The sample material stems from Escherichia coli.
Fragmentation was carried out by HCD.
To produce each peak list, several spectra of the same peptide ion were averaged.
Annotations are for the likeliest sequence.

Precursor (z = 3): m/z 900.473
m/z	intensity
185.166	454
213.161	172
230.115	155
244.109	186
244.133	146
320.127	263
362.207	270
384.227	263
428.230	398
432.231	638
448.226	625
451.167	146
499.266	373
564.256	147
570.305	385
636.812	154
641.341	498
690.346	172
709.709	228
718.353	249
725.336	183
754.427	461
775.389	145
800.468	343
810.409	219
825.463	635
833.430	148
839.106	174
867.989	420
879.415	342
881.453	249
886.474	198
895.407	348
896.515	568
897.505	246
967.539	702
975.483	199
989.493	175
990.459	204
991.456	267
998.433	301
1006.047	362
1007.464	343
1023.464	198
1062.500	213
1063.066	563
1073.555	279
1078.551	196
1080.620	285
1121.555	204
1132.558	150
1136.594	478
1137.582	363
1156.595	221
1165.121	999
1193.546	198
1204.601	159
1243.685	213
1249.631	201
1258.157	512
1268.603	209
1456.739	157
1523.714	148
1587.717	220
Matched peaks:
362.207	y3 +SQK
499.266	y4 +H
570.305	y5 +A
641.341	y6 +A
754.427	y7 +L
825.463	y8 +A
896.515	y9 +A
967.539	y10 +A
1080.620	y11 +L
1243.685	y12 +Y
1006.047	y20^2+
1063.066	y21^2+ +N
1136.594	y22^2+ +F
1165.121	y23^2+ +G
1258.157	y24^2+ +W
839.106	y24^3+
428.230	b4
1132.558	b10
1456.739	b14
810.409	b15^2+ +Y
1156.595	y23-NH3^2+
1249.631	y24-NH3^2+
244.109	int WG
897.505	y9 M+1
Candidate: AIWGFNGTERPGAVYLAAALAAHSQK
Confidence: firm
PTMs: none; Calculated monoisotopic mass: 2698.3980 Da; Backbone bonds with an ion: 16 of 25; Source protein: L-fucose isomerase (fucI, P69922); Protein positions: 106-131